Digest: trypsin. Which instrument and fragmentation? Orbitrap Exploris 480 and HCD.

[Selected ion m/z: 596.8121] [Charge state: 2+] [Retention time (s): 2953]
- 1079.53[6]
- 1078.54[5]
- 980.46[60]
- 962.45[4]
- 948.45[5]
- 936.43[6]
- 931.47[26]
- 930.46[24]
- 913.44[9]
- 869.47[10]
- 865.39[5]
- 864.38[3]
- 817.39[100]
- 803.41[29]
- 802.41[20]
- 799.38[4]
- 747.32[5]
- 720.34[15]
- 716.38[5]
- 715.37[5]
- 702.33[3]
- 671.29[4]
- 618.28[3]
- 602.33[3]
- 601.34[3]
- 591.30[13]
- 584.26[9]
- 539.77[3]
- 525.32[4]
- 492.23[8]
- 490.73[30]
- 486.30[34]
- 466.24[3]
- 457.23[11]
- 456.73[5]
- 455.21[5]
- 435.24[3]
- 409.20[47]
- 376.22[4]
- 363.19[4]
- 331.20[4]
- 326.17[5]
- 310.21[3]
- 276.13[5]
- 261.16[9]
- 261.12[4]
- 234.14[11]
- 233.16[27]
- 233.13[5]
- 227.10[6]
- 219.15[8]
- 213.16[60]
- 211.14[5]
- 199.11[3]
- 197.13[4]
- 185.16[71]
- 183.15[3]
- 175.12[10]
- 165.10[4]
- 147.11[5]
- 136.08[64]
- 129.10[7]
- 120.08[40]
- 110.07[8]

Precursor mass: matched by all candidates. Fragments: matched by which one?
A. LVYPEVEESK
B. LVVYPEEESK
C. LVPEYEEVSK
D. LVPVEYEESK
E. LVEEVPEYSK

Option A: LVYPEVEESK.

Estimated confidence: very high
Annotation: y1 = 147.11, y2 = 234.14, y3 = 363.19, y4 = 492.23, y5 = 591.30, y6 = 720.34, y7 = 817.39, y7 2+ = 409.20, y8 = 980.46, y8 2+ = 490.73, y9 = 1079.53, b2 = 213.16, b3 = 376.22, y1-H2O = 129.10, y6-H2O = 702.33, y7-H2O = 799.38, y8-H2O = 962.45, a2 = 185.16, int(PE-CO) = 199.11, int(PE) = 227.10, int(YP-CO) = 233.13, int(YP) = 261.12, int(PEV) = 326.17, int(PEVE) = 455.21, int(PEVEE) = 584.26, int(PEVEES) = 671.29, Y immonium = 136.08